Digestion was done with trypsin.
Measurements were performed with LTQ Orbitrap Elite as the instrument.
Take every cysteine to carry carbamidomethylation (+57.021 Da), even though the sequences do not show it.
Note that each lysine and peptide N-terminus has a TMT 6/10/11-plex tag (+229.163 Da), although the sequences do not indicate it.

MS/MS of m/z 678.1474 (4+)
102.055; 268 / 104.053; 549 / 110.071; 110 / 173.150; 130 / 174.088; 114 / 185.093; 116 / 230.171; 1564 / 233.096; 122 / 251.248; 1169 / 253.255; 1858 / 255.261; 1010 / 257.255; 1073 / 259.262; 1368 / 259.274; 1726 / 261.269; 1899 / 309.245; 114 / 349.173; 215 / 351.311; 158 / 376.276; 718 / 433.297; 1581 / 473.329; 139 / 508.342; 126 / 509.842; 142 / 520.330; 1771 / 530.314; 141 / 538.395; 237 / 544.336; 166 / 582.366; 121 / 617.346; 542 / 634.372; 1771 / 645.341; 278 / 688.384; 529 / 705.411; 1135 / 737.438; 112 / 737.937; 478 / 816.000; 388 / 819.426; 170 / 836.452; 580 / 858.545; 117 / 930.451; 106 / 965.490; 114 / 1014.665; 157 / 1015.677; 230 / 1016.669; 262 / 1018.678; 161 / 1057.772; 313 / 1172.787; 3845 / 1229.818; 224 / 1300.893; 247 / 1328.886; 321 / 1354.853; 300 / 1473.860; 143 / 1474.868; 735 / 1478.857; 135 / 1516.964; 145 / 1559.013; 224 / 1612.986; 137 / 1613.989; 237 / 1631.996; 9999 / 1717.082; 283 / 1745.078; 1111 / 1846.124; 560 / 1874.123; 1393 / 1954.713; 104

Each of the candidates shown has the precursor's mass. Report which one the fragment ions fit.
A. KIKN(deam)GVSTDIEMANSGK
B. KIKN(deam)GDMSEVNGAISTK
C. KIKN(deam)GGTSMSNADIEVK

KIKN(deam)GVSTDIEMANSGK, listed as A. Number of matched b and y ions: 15 for A, 4 for B and 4 for C.

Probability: 0.95
Peak assignments:
Imm-E	102.06
Imm-M	104.05
intact tag	230.17
y1	376.28
y2	433.30
y3	520.33
internal-KN(deam)G	530.31
b10+++	582.37
y4-NH3	617.35
y4	634.37
y5-NH3	688.38
y5	705.41
y6-NH3	819.43
y6	836.45
y7	965.49
b3	1057.77
b5	1229.82
a6	1300.89
b6	1328.89
b8	1516.96
b9-H2O	1613.99
b9	1632.00
a10	1717.08
b10	1745.08
a11	1846.12
b11	1874.12